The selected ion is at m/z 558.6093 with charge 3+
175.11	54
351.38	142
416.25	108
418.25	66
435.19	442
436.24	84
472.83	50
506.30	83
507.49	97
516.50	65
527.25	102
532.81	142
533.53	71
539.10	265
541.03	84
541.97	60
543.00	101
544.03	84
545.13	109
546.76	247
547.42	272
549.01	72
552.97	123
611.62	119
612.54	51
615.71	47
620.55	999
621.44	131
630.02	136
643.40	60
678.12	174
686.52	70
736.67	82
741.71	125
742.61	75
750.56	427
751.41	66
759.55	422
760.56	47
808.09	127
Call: RYDAHSGGEREIQR
Confidence: very strong, 99%
Mods: none; Elemental formula: C68H108N26O24; Calculated monoisotopic mass: 1672.8030 Da; Error: +1.8 ppm; Matched intensity: 63%; Cleavages seen: 11 of 13; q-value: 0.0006; Precursor neutral mass: 1672.806 Da; Residues the ladder does not order: G7-E9
Ions assigned:
175.11	54 y1
351.38	142 y5 2+
416.25	108 y3
418.25	66 b3-NH3
435.19	442 b3
436.24	84 b3 M+1
472.83	50 y8 2+
506.30	83 b4
507.49	97 y9-H2O 2+
516.50	65 y9 2+
527.25	102 y4-H2O
532.81	142 n/a
533.53	71 n/a
539.10	265 n/a
541.03	84 n/a
541.97	60 n/a
543.00	101 n/a
544.03	84 n/a
545.13	109 y4
546.76	247 n/a
547.42	272 n/a
549.01	72 n/a
552.97	123 precursor-H2O 3+
611.62	119 n/a
612.54	51 n/a
615.71	47 n/a
620.55	999 y11 2+
621.44	131 n/a
630.02	136 b11 2+
643.40	60 b5
678.12	174 y12 2+
686.52	70 b12 2+
736.67	82 n/a
741.71	125 n/a
742.61	75 n/a
750.56	427 b13 2+
751.41	66 n/a
759.55	422 y13 2+
760.56	47 n/a
808.09	127 n/a

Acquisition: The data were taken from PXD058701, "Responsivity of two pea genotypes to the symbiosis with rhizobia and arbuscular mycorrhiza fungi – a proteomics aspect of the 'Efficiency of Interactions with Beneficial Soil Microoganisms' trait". The sample was sourced from Lathyrus oleraceus. Roots ground frozen, phenol extraction with methanol/ammonium acetate precipitation, TCEP/iodoacetamide, trypsin digestion, C18 stage-tip cleanup; label-free nanoLC (PepMap C18) DDA on LTQ-Orbitrap XL. Sample conditions: strain: k-3358 (low responsive); material: root; treatment: Rhizobium leguminosarum bv. viciae RCAM 1026 + arbuscular mycorrhizal fungi; time: 4 weeks growth; medium: non-sterile soil. The proteins underwent trypsin digestion. Method used for fragmentation: CID. Low-resolution MS/MS; allow 0.5 m/z on fragment masses.